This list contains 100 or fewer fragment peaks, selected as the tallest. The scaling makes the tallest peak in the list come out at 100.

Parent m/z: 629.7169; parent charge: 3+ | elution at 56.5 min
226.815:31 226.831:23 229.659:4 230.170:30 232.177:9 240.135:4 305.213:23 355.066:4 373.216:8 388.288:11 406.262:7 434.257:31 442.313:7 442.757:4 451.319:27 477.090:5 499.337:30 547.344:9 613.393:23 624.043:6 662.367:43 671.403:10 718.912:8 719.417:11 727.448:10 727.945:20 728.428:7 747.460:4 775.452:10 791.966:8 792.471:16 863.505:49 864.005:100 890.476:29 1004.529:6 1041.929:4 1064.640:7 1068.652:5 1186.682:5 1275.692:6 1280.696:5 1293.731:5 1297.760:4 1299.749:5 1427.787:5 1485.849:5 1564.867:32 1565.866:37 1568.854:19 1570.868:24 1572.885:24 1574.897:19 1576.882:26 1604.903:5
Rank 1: [+304.2071]-ELDLDNK[+304.2071]K[+304.2071] (confidence 99%)
Modified residues: a TMTpro tag on the N-terminus, a TMTpro tag on K7 and a TMTpro tag on K8 | Molecular formula: C65[13C]21H146N14[15N]6O25 | Mass error: -0.3 ppm | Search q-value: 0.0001 | Protein: Ppx/GppA phosphatase N-terminal domain-containing protein (B9G79_13535, A0A1Z3NAN8) | Residues: 141-148 | Measured neutral mass: 1886.129 Da | Order not shown by the fragments: none
Ion assignments: b3 (662.367); b1 (434.257); y3++ (499.337); b5 (890.476); y1 (451.319); y5++ (613.393); cleaved tag (305.213); b7++ isotope (719.417); y7++ (727.448); b4 (775.452); b2 (547.344); b7++ (718.912); y2++ (442.313); a1 (406.262); precursor-NH3+++ (624.043); b6 (1004.529); a4 (747.460)

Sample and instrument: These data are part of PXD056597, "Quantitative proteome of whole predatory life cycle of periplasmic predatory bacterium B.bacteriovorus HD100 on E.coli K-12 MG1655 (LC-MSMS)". Sample from Bdellovibrio bacteriovorus HD100. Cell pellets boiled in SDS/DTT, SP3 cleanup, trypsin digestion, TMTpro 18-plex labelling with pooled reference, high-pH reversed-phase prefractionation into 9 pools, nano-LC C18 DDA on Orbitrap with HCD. Conditions of this sample: strain: HD100 and K-12 MG1655; material: cell pellet; genotype: wild type; medium: Ca/HEPES buffer. Protease used: trypsin. Which instrument? Orbitrap Fusion Lumos.